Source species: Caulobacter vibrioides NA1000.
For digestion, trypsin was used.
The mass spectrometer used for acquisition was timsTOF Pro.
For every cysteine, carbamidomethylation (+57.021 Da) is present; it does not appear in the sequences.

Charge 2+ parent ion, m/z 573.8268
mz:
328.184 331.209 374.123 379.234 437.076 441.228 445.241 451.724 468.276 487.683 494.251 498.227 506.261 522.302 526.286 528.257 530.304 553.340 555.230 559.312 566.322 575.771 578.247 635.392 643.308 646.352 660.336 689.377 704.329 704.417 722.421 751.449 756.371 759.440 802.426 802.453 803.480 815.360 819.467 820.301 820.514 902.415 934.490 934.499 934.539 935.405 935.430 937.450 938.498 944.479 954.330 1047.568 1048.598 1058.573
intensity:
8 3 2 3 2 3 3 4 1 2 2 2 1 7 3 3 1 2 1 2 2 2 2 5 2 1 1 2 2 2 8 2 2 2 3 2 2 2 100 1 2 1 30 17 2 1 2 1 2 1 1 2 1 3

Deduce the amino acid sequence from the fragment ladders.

Precursor at m/z 573.8268 and 2+, hence neutral mass 1145.639 Da.

The y series is read from the C-terminus and starts from water plus a proton (19.018):
y? 522.302: +503.284 = residues not identified by this step
y? 635.392: +113.090 = L/I
y? 722.421: +87.029 = S
y? 819.467: +97.046 = P
y? 934.499: +115.032 = D
y? 1047.568: +113.069 = L/I
Step from the final y ion to the whole peptide (MH+): 99.08 = V

What the steps support is VLDPSL(503.284 Da); they leave the rest open. L is written for L/I.

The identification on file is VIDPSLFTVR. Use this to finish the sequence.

The gap of 503.284 is FTVR, calculated 503.286.
Calculated mass 1145.644 Da; observed 1145.639 Da.

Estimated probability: 0.99
Fragment matches:
328.184 b3
445.241 int. PSLF
494.251 b5-H2O
522.302 y4
635.392 y5
704.417 y6-H2O
722.421 y6
802.453 y7-NH3
819.467 y7
934.499 y8
1047.568 y9